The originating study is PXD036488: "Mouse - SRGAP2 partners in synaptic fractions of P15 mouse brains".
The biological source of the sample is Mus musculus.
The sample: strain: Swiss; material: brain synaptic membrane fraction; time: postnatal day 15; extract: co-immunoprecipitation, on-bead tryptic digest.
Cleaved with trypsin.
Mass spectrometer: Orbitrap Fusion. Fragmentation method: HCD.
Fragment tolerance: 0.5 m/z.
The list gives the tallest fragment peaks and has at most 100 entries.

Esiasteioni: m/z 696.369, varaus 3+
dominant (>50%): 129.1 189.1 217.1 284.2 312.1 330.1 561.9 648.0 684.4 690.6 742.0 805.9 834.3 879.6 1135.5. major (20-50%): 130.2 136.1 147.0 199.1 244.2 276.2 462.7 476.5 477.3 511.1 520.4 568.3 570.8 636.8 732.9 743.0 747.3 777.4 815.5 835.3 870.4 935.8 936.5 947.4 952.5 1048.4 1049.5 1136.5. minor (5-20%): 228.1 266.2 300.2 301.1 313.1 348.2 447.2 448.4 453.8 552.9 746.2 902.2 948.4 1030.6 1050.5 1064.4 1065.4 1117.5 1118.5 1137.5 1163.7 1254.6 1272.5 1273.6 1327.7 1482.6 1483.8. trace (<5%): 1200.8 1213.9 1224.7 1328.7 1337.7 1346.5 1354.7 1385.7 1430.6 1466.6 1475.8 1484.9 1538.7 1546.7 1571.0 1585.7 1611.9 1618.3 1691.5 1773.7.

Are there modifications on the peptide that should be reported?
The answer is no.

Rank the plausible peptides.
DTLFKPLHSTLSVNSYHK (near certain)

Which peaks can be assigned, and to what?
129.1 [y1-H2O]; 136.1 [immonium Y]; 147.0 [y1]; 189.1 [a2]; 199.1 [b2-H2O]; 217.1 [b2]; 266.2 [y2-H2O]; 284.2 [y2]; 312.1 [b3-H2O]; 330.1 [b3]; 447.2 [y3]; 462.7 [y12(3+)]; 477.3 [b4]; 520.4 [b9(2+)]; 561.9 [b10-H2O(2+)]; 568.3 [y10(2+)]; 570.8 [b10(2+)]; 636.8 [y11(2+)]; 648.0 [b17(3+) or y5]; 684.4 [b6-H2O or y12-H2O(2+)]; 690.6 [precursor-H2O(3+)]; 742.0 [y13(2+)]; 747.3 [y6]; 777.4 [b14(2+)]; 805.9 [y14(2+)]; 815.5 [b7]; 834.3 [y7]; 835.3 [y7+i]; 879.6 [y15(2+)]; 935.8 [y16(2+)]; 947.4 [y8]; 948.4 [y8+i]; 952.5 [b8]; 1030.6 [y9-H2O]; 1048.4 [y9]; 1049.5 [y9+i]; 1117.5 [y10-H2O]; 1118.5 [y10-H2O+i]; 1135.5 [y10]; 1136.5 [y10+i]; 1254.6 [y11-H2O]; 1272.5 [y11]; 1273.6 [y11+i]; 1385.7 [y12]; 1482.6 [y13]; 1483.8 [y13+i]